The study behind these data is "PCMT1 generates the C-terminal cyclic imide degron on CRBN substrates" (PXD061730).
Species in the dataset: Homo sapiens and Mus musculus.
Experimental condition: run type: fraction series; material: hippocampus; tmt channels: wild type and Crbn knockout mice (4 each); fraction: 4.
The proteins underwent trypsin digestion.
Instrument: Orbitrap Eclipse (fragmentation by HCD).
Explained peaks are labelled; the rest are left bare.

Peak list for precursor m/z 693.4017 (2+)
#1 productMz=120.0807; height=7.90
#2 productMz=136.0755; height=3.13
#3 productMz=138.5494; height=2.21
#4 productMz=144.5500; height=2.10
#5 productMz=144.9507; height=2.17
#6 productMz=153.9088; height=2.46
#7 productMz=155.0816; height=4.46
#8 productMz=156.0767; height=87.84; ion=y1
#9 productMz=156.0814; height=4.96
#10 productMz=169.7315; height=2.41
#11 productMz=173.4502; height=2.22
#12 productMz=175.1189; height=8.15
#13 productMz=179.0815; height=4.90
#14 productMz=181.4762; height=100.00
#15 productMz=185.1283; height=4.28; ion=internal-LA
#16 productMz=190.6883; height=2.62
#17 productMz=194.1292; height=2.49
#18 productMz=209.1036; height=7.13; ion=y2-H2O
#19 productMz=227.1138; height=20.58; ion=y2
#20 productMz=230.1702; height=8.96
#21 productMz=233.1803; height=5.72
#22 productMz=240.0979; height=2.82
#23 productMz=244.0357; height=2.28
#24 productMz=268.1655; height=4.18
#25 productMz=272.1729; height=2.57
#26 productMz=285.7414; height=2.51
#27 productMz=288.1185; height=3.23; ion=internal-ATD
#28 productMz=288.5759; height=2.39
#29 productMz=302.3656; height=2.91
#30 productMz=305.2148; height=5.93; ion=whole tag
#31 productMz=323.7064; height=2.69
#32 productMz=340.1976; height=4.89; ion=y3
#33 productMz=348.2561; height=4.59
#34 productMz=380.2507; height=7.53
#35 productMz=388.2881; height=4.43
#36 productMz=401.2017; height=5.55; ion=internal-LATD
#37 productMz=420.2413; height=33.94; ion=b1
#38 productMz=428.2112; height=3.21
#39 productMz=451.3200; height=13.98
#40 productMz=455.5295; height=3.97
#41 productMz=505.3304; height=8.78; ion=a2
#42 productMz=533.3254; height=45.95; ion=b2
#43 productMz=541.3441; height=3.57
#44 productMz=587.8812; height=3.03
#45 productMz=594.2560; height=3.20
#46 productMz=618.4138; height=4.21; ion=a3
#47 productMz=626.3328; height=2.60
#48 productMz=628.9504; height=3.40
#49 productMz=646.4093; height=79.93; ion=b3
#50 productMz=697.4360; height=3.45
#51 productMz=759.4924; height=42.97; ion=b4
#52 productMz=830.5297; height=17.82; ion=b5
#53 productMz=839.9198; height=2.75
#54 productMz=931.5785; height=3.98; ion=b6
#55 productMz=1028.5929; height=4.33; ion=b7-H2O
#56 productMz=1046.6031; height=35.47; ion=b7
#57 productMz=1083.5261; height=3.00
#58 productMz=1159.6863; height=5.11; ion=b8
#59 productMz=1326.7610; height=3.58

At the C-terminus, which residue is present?
Histidine [H].

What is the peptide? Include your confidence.
(+304.21)-DIILATDLAH
Assignment confidence: 99%

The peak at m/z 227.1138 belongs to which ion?
At m/z 227.1138 the ion is y2, which denotes the last 2 residues (AH), charge 1+.

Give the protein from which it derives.
cGMP-dependent 3',5'-cyclic phosphodiesterase (PDE2A, O00408, Homo sapiens), residues 763 to 772; the same sequence is also encoded elsewhere (other genes: 2).

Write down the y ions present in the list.
y1, y2 and y3.